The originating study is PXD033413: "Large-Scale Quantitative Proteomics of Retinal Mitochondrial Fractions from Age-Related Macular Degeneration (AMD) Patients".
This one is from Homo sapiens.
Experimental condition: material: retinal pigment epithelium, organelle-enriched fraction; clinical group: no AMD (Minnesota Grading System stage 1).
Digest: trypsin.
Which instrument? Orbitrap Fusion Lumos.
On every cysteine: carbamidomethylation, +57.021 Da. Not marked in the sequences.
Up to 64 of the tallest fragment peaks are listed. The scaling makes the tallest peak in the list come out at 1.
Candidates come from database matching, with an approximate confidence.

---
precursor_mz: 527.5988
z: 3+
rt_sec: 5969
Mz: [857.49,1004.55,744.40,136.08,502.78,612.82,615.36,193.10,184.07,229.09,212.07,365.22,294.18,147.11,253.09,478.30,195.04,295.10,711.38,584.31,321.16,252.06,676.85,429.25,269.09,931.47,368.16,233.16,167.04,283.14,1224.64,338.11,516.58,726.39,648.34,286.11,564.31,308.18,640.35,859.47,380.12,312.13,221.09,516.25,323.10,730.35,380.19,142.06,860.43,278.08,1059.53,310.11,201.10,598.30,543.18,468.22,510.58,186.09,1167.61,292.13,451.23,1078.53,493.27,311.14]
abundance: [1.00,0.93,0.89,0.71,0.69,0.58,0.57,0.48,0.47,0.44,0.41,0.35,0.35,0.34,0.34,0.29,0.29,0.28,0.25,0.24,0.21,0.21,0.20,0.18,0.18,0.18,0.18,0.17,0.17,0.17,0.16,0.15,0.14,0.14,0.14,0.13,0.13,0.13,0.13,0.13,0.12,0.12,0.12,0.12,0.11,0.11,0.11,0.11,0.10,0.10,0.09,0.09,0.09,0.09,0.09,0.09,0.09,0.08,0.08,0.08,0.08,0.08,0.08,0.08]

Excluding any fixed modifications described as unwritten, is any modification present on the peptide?
No modification to report.

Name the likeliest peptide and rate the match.
- NNGAGYFLEHLAFK (0.99)

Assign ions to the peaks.
Y immonium 136.08, y1 147.11, internal GAG 186.09, internal GY-CO 193.10, a2 201.10, b2-NH3 212.07, internal GY 221.09, b2 229.09, b3-NH3 269.09, internal YF-CO 283.14, b3 286.11, internal AGY 292.13, y2 294.18, y5^2 308.18, internal YF 311.14, y3 365.22, internal GYF 368.16, internal LEH 380.19, y7^2 429.25, internal EHLA 451.23, y4 478.30, internal LEHL 493.27, y8^2 502.78, y9^2 584.31, y10^2 612.82, y5 615.36, y11^2 648.34, y12^2 676.85, y6-H2O 726.39, y6 744.40, y7 857.49, y8 1004.55, y9 1167.61, y10 1224.64

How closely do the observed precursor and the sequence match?
The m/z calculates to 527.6001, so the error is -2.4 ppm.

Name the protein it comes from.
Cytochrome b-c1 complex subunit 1, mitochondrial (UQCRC1, P31930), residues 86 to 99.